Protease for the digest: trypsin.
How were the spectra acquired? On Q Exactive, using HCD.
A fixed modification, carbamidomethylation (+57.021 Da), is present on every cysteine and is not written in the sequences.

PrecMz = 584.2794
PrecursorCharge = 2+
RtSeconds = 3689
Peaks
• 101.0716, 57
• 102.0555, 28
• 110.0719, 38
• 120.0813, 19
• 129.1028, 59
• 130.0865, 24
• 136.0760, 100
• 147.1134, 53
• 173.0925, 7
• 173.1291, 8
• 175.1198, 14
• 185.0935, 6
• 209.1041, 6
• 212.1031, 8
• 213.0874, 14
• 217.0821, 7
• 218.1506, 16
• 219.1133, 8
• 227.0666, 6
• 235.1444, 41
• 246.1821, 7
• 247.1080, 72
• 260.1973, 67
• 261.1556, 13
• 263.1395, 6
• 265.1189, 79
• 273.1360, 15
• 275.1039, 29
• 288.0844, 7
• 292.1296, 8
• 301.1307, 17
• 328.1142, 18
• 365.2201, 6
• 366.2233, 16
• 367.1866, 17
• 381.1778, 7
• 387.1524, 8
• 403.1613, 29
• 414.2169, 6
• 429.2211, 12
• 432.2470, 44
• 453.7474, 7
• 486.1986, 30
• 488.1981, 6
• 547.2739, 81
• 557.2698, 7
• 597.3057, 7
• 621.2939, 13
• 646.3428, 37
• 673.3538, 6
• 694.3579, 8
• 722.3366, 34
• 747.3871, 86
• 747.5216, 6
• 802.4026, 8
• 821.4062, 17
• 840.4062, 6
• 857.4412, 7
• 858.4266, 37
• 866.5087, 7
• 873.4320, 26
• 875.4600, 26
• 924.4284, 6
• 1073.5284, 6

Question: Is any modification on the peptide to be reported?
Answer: Yes, this peptide carries deamidation on N6.

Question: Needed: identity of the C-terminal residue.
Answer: K, that is, lysine.

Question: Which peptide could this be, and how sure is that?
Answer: EYQTVN(+0.98)GDLK
Posterior probability: 99%
Alternatives: none

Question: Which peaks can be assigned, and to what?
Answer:
m/z 101.0716: imm(Q)
m/z 102.0555: a1
m/z 129.1028: y1-H2O
m/z 130.0865: y1-NH3
m/z 136.0760: imm(Y)
m/z 147.1134: y1
m/z 260.1973: y2
m/z 265.1189: a2
m/z 275.1039: b2-H2O
m/z 288.0844: int N(+0.98)GD
m/z 292.1296: int YQ
m/z 387.1524: int VN(+0.98)GD
m/z 403.1613: b3-H2O
m/z 429.2211: y8-H2O 2+
m/z 432.2470: y4
m/z 547.2739: y5
m/z 621.2939: b5
m/z 646.3428: y6
m/z 747.3871: y7
m/z 857.4412: y8-H2O
m/z 858.4266: y8-NH3

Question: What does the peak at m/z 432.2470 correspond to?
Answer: Ion: y4. m/z: 432.2470. Corresponds to the last 4 residues (GDLK), charge 1+.